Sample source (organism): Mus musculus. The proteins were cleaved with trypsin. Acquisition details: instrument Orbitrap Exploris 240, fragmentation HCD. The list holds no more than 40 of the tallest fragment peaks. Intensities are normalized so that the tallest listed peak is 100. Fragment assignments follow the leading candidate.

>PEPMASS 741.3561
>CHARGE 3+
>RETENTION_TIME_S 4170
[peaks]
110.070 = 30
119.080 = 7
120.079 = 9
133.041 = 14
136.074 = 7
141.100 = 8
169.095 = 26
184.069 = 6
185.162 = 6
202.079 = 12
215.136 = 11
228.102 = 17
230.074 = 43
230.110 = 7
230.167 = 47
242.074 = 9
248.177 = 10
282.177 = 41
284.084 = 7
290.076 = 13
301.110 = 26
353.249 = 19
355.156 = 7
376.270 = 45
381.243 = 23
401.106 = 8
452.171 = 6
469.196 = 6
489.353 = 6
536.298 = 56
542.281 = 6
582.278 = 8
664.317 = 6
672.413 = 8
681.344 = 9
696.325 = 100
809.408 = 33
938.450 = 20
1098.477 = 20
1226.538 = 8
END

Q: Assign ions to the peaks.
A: 376.270 y1 +K[+229.1629]; 536.298 y2 +C[+57.0215]; 696.325 y3 +C[+57.0215]; 809.408 y4 +I; 938.450 y5 +E; 1098.477 y6 +C[+57.0215]; 1226.538 y7 +Q; 230.074 b2 +ND; 301.110 b3 +A; 469.196 b5 +PA; 582.278 b6 +L; 681.344 b7 +V; 284.084 b3-NH3; 452.171 b5-NH3; 664.317 b7-NH3; 202.079 a2; 141.100 AP-CO internal; 169.095 AP internal; 215.136 IT internal; 230.110 TQ internal; 282.177 PAL internal; 290.076 C[+57.0215]E internal; 355.156 DAPA internal; 381.243 PALV internal; 133.041 imm C(cam); 230.167 whole tag

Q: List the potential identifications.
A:
#1 NDAPALVITTQC[+57.0215]EIC[+57.0215]C[+57.0215]K[+229.1629] [0.99]